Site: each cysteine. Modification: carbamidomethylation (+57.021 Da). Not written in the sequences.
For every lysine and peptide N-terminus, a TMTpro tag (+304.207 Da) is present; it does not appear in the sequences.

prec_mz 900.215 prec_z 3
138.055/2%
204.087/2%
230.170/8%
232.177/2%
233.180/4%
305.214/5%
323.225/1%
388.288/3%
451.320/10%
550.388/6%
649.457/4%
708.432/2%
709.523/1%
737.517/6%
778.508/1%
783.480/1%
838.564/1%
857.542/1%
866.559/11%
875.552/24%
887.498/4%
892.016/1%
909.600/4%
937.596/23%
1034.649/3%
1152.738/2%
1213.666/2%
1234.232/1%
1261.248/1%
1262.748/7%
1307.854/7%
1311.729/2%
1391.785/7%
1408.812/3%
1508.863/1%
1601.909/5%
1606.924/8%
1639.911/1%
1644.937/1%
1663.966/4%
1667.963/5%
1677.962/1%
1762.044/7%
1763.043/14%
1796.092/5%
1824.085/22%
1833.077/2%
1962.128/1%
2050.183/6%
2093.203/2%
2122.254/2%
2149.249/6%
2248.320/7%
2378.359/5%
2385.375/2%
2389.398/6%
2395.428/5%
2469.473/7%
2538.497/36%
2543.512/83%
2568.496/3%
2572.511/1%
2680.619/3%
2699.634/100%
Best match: KEAPPMEKPEVVK, confident
Modifications: only the fixed ones
Monoisotopic mass: 2697.6245 Da
Share of listed intensity explained: 38%
Backbone bonds with an ion: 10 of 12
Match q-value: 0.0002
Order not fixed by the main ion series: P5-M6, P9-E10
Assigned peaks:
138.055/2% ?
204.087/2% ?
230.170/8% ?
232.177/2% ?
233.180/4% ?
305.214/5% cleaved tag
323.225/1% ?
388.288/3% ?
451.320/10% y1
550.388/6% y2
649.457/4% y3
708.432/2% ?
709.523/1% a1
737.517/6% b1
778.508/1% ?
783.480/1% ?
838.564/1% a2
857.542/1% y5-H2O
866.559/11% b2
875.552/24% y5
887.498/4% int PPMEK
892.016/1% ?
909.600/4% a3
937.596/23% b3
1034.649/3% b4
1152.738/2% ?
1213.666/2% ?
1234.232/1% ?
1261.248/1% ?
1262.748/7% b6
1307.854/7% y6
1311.729/2% ?
1391.785/7% b7
1408.812/3% ?
1508.863/1% ?
1601.909/5% ?
1606.924/8% ?
1639.911/1% ?
1644.937/1% ?
1663.966/4% ?
1667.963/5% ?
1677.962/1% ?
1762.044/7% y10
1763.043/14% y10 isotope
1796.092/5% a8
1824.085/22% b8
1833.077/2% y11
1962.128/1% y12
2050.183/6% b10
2093.203/2% ?
2122.254/2% ?
2149.249/6% b11
2248.320/7% b12
2378.359/5% ?
2385.375/2% ?
2389.398/6% ?
2395.428/5% ?
2469.473/7% ?
2538.497/36% ?
2543.512/83% ?
2568.496/3% ?
2572.511/1% ?
2680.619/3% ?
2699.634/100% ?

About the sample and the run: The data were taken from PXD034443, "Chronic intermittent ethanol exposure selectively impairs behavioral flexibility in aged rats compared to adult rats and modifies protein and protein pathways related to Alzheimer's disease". The sample was obtained from Rattus norvegicus. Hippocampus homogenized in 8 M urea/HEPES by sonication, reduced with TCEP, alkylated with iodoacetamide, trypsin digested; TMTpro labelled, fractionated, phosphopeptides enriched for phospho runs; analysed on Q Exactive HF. Sample conditions: material: hippocampus; time: young adult (8 weeks old at start); tmt mix: ethanol gavage and water gavage rats; fraction: 8. Protease: trypsin. What were the spectra measured on? Q Exactive HF.